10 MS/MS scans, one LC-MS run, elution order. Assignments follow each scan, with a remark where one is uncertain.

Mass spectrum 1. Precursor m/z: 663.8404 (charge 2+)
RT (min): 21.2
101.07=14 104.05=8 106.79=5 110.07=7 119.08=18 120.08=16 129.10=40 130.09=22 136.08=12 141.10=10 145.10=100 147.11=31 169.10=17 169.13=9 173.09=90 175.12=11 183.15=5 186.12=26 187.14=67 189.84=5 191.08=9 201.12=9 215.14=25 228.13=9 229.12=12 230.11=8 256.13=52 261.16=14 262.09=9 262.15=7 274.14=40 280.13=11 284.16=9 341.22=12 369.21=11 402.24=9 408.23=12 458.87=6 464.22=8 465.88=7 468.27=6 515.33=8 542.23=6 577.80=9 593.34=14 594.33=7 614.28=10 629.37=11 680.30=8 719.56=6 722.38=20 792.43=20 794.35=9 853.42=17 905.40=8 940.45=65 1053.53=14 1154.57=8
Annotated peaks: imm(M) = 104.05 | imm(F) = 120.08 | y1-18 = 129.10 | y1-17 = 130.09 | a2 = 145.10 | y1 = 147.11 | b2 = 173.09 | TL-28 internal = 187.14 | LS internal = 201.12 | TL internal = 215.14 | b3-18 = 256.13 | y2 = 261.16 | b3 = 274.14 | b4-18 = 369.21 | y3 = 408.23 | y9(2+) = 577.80 | y4 = 593.34 | y5 = 722.38 | y6 = 853.42 | y7 = 940.45 | y8 = 1053.53 | y9 = 1154.57
Match: TATLSMEK[Carbamidomethyl]FNK
Probability: 75%
Other contenders: none
Observed mass: 1325.666 Da

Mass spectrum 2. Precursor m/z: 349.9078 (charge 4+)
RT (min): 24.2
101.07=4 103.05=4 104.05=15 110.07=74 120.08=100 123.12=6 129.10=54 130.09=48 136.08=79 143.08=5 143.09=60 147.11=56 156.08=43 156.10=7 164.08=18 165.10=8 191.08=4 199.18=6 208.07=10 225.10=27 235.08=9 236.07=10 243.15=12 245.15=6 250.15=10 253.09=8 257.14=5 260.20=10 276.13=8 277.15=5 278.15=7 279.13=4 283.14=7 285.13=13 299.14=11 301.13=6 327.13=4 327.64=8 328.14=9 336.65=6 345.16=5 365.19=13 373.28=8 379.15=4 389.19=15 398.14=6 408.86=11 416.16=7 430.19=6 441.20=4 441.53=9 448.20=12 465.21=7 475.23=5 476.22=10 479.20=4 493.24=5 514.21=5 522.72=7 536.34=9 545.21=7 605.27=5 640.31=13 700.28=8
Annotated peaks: imm(Q) = 101.07 | imm(M) = 104.05 | imm(H) = 110.07 | imm(F) = 120.08 | y1-18 = 129.10 | y1-17 = 130.09 | imm(Y) = 136.08 | y1 = 147.11 | N[Deamidated]H-28 internal = 225.10 | N[Deamidated]H internal = 253.09 | FH-28 internal = 257.14 | FQ internal = 276.13 | y2 = 278.15 | FH internal = 285.13 | HY internal = 301.13 | y3 = 365.19 | b6(2+) = 379.15 | y6(2+) = 389.19 | y9(3+) = 408.86 | N[Deamidated]HY internal = 416.16 | HYF internal = 448.20 | y4-18 = 475.23 | y4-17 = 476.22 | y4 = 493.24 | y5 = 640.31
Match: GN[Deamidated]HYFHFQSMK
Probability: 90%
Other contenders: none
Bond coverage: 7 of 10
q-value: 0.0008
Taxon: Salmo salar
Observed mass: 1395.602 Da

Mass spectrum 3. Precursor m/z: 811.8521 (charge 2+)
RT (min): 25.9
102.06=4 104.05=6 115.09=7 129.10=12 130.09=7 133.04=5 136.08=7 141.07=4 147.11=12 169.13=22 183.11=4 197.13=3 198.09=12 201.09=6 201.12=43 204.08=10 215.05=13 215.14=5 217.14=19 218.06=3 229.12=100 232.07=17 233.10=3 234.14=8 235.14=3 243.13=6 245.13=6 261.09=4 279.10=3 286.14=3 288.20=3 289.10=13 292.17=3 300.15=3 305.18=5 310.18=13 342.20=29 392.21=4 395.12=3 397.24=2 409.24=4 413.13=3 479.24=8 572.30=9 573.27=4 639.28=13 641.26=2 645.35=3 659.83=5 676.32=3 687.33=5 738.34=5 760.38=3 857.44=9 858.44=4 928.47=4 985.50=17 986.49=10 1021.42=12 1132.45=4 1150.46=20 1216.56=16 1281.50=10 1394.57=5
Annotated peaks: imm(E) = 102.06 | imm(M) = 104.05 | y1-18 = 129.10 | y1-17 = 130.09 | imm(C(cam)) = 133.04 | y1 = 147.11 | a2 = 201.12 | EL-28 internal = 215.14 | LM-28 internal = 217.14 | b2 = 229.12 | ME-28 internal = 233.10 | y2 = 234.14 | EL internal = 243.13 | LM internal = 245.13 | ME internal = 261.09 | GEV internal = 286.14 | y3 = 305.18 | b3 = 342.20 | y4 = 392.21 | EN[Ammonia-loss]GE internal = 413.13 | y5 = 479.24 | y6 = 639.28 | y12(2+) = 641.26 | y7 = 738.34 | y10 = 1021.42 | y11-18 = 1132.45 | y11 = 1150.46 | y12 = 1281.50
Match: VELMEN[Ammonia-loss]GEVC[Carbamidomethyl]SSASK
Probability: 70%
Other contenders: none
Observed mass: 1621.690 Da

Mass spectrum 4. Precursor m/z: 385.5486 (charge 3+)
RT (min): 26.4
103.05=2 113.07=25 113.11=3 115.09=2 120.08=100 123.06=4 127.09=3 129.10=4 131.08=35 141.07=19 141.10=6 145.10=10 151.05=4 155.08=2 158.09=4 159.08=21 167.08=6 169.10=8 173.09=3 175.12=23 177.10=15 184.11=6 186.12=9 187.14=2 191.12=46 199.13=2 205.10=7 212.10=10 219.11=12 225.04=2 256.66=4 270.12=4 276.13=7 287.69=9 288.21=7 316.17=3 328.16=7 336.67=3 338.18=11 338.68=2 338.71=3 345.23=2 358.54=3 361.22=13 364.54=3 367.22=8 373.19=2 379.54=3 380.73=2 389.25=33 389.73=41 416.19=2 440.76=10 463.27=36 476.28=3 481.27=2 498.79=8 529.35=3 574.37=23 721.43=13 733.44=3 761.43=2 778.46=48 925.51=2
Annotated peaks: imm(F) = 120.08 | a2 = 131.08 | b2-18 = 141.07 | TA-28 internal = 145.10 | TA-18 internal = 155.08 | y1-17 = 158.09 | b2 = 159.08 | TA internal = 173.09 | y1 = 175.12 | FG-28 internal = 177.10 | y3-18(2+) = 186.12 | AF-28 internal = 191.12 | FG internal = 205.10 | b3-18 = 212.10 | AF internal = 219.11 | AFG internal = 276.13 | y4(2+) = 287.69 | y2 = 288.21 | y5(2+) = 361.22 | prec-18(3+) = 379.54 | y6-18(2+) = 380.73 | y3 = 389.25 | y6(2+) = 389.73 | b5-18 = 416.19 | y7(2+) = 463.27 | y8(2+) = 498.79 | y4 = 574.37 | y5 = 721.43 | y6-17 = 761.43 | y6 = 778.46
Match: GTAFGFK[Carbamidomethyl]TLR
Probability: 90%
Other contenders: none
Bond coverage: 8 of 9
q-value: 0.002
Observed mass: 1153.624 Da

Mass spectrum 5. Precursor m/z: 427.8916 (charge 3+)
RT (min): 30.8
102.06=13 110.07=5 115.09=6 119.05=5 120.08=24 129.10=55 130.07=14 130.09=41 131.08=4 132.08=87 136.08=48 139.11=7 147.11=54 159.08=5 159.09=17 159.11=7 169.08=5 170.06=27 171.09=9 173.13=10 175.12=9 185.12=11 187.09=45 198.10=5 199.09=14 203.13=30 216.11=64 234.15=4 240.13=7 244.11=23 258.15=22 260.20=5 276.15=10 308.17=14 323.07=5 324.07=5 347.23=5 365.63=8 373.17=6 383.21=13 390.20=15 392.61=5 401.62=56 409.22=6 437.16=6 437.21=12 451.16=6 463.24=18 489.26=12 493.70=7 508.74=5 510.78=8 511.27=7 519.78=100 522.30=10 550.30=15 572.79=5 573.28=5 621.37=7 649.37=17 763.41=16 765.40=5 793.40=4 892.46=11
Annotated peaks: imm(E) = 102.06 | imm(H) = 110.07 | y1-18 = 129.10 | y1-17 = 130.09 | y1 = 147.11 | imm(W) = 159.09 | y3-17(2+) = 187.09 | a2 = 216.11 | b2 = 244.11 | y2-18 = 258.15 | y2 = 276.15 | LH[Carbamidomethyl] internal = 308.17 | y3-17 = 373.17 | y3 = 390.20 | LH[Carbamidomethyl]E internal = 437.21 | y7(2+) = 463.24 | y4 = 489.26 | y8-18(2+) = 510.78 | y8-17(2+) = 511.27 | y8(2+) = 519.78 | LH[Carbamidomethyl]EL internal = 550.30 | b6 = 793.40 | b7 = 892.46
Match: GWLH[Carbamidomethyl]ELVNEK
Probability: 65%
Other contenders: GWLHE[Carbamidomethyl]LVNEK - 10%
Positional isomers that this scan does not fully resolve.
Observed mass: 1280.653 Da

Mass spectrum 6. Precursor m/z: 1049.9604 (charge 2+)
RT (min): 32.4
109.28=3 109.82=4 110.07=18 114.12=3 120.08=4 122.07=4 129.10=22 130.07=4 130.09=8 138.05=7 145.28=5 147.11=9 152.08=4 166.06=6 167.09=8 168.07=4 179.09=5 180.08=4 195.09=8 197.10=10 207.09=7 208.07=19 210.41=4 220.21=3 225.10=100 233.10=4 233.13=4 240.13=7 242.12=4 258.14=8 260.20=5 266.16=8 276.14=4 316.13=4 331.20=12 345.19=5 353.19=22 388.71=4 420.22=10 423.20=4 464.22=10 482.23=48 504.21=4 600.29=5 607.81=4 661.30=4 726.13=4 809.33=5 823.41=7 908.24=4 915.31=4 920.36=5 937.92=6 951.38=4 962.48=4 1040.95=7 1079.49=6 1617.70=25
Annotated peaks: imm(H) = 110.07 | imm(F) = 120.08 | y1-18 = 129.10 | y1-17 = 130.09 | y1 = 147.11 | a2 = 197.10 | b2-18 = 207.09 | b2 = 225.10 | KE-18 internal = 240.13 | KE internal = 258.14 | y2 = 260.20 | HK internal = 266.16 | b3 = 353.19 | y3 = 420.22 | b4-18 = 464.22 | b4 = 482.23 | y7 = 823.41 | b15(2+) = 920.36 | y15(2+) = 937.92 | prec-18(2+) = 1040.95 | y13 = 1617.70
Match: SHKEPYYDYAGAFQC[Carbamidomethyl]LK and a sodium ion in place of a proton (+21.982 Da), position not fixed by the fragments
Probability: 40%
Other contenders: none
Observed mass: 2097.906 Da

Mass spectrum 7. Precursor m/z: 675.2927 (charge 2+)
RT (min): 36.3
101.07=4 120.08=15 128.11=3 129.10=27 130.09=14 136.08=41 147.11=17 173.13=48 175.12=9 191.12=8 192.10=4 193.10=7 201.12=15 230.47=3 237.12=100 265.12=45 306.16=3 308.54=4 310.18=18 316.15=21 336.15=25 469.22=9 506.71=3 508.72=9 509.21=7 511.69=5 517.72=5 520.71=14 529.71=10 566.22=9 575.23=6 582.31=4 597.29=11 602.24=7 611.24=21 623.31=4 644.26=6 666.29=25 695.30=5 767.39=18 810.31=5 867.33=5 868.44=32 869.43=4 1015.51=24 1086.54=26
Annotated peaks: y1-18 = 129.10 | y1-17 = 130.09 | imm(Y) = 136.08 | y1 = 147.11 | a2 = 173.13 | b2 = 201.12 | y2 = 310.18 | b3 = 316.15 | y8-18(2+) = 508.72 | y8-17(2+) = 509.21 | y8(2+) = 517.72 | y9-18(2+) = 566.22 | y9(2+) = 575.23 | prec-18(2+) = 666.29 | b6 = 695.30 | b7 = 810.31
Match: SIDLLDDTEYK plus a calcium ion in place of two protons (+37.947 Da), site not determined
Probability: 90%
Other contenders: none
Observed mass: 1348.571 Da

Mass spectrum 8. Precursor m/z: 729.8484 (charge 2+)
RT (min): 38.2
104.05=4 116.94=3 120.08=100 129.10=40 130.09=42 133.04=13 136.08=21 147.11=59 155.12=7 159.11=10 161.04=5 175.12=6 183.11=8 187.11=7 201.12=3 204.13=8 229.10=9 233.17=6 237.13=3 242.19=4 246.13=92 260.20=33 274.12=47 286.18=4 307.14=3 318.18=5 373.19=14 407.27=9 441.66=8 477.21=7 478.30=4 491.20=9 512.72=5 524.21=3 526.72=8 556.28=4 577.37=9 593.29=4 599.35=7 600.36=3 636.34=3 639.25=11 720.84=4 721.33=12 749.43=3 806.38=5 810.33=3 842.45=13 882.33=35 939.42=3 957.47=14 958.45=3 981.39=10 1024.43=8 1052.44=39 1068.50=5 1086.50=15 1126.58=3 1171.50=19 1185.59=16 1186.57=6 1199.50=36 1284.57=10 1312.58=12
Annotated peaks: imm(F) = 120.08 | y1-18 = 129.10 | y1-17 = 130.09 | a1 = 133.04 | y1 = 147.11 | y2-18 = 242.19 | a2 = 246.13 | y2 = 260.20 | b2 = 274.12 | VAF internal = 318.18 | b3 = 373.19 | y3 = 407.27 | y4 = 478.30 | b4 = 524.21 | y5 = 577.37 | y11(2+) = 593.29 | b5 = 639.25 | prec-18(2+) = 720.84 | prec-17(2+) = 721.33 | y7 = 749.43 | b8 = 882.33 | b9 = 981.39 | a10 = 1024.43 | b10 = 1052.44 | y10-18 = 1068.50 | y10 = 1086.50 | a11 = 1171.50 | y11 = 1185.59 | b11 = 1199.50 | b12 = 1312.58
Match: C[Carbamidomethyl]LVEDAGDVAFIK, carrying a sodium ion in place of a proton (+21.982 Da) at an undetermined site
Probability: 90%
Other contenders: none
Observed mass: 1457.682 Da

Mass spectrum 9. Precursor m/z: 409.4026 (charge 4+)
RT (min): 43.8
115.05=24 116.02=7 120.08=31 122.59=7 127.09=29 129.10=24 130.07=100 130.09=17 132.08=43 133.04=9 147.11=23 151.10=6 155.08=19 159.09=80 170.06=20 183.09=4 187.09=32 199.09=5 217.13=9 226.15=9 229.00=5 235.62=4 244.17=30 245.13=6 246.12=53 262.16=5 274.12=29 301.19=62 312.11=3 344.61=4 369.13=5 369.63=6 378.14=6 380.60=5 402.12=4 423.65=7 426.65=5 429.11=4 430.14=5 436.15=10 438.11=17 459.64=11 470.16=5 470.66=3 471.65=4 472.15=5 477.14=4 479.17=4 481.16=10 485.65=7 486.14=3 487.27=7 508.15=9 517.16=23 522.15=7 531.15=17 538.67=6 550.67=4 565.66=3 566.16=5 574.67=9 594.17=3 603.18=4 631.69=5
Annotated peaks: imm(F) = 120.08 | y2(2+) = 122.59 | GP-28 internal = 127.09 | y1-18 = 129.10 | y1-17 = 130.09 | imm(C(cam)) = 133.04 | y1 = 147.11 | y3(2+) = 151.10 | GP internal = 155.08 | imm(W) = 159.09 | PF-28 internal = 217.13 | y2-18 = 226.15 | y4-17(2+) = 235.62 | y2 = 244.17 | PF internal = 245.13 | a2 = 246.12 | b2 = 274.12 | y3 = 301.19 | y6-18(2+) = 369.13 | y6-17(2+) = 369.63 | y6(2+) = 378.14 | y7-18(2+) = 426.65 | y8-18(2+) = 470.16 | y8-17(2+) = 470.66 | y8(2+) = 479.17 | y4 = 487.27 | y9-17(2+) = 550.67
Match: SWPFC[Carbamidomethyl]SDDDWGPK and a calcium ion in place of two protons (+37.947 Da), position not fixed by the fragments
Probability: 90%
Other contenders: none
Taxon: Salmo salar
Observed mass: 1633.581 Da

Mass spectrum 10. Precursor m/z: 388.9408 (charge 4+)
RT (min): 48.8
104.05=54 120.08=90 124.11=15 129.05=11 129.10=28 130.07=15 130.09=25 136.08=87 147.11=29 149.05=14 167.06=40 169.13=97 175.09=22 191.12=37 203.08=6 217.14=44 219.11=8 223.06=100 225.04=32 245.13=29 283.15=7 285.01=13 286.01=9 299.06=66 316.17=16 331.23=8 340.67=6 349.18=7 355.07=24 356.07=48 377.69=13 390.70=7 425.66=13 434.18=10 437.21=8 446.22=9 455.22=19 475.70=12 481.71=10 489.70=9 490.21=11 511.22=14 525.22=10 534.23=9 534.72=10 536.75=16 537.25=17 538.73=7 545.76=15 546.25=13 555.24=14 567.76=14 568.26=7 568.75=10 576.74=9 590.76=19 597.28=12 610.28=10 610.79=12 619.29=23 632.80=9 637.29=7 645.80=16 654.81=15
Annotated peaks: imm(M) = 104.05 | imm(F) = 120.08 | y1-18 = 129.10 | y1-17 = 130.09 | imm(Y) = 136.08 | y1 = 147.11 | a2 = 217.14 | b2 = 245.13 | b3 = 316.17 | y3 = 331.23 | y8-18(2+) = 455.22 | y9-18(2+) = 536.75 | y9-18(2+) M+1 = 537.25 | y9(2+) = 545.76 | y10-18(2+) = 610.28 | y10-18(2+) M+1 = 610.79 | y10(2+) = 619.29 | y11-18(2+) = 645.80 | y11(2+) = 654.81
Match: LMAFYETISQAIK with a calcium ion in place of two protons (+37.947 Da) (unlocalised)
Probability: 35%
Other contenders: none
Observed mass: 1551.734 Da

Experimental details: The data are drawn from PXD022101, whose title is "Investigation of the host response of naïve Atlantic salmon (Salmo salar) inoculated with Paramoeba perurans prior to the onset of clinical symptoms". The analysed material came from Salmo salar. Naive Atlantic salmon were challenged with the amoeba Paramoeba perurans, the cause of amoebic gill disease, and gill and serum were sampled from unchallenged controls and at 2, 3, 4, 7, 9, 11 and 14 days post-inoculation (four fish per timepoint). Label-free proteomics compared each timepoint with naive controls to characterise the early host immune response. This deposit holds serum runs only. Conditions of this sample: material: blood serum. Peptides were produced with trypsin as the protease. The peptide ions were fragmented by HCD; the mass spectrometer was Q Exactive.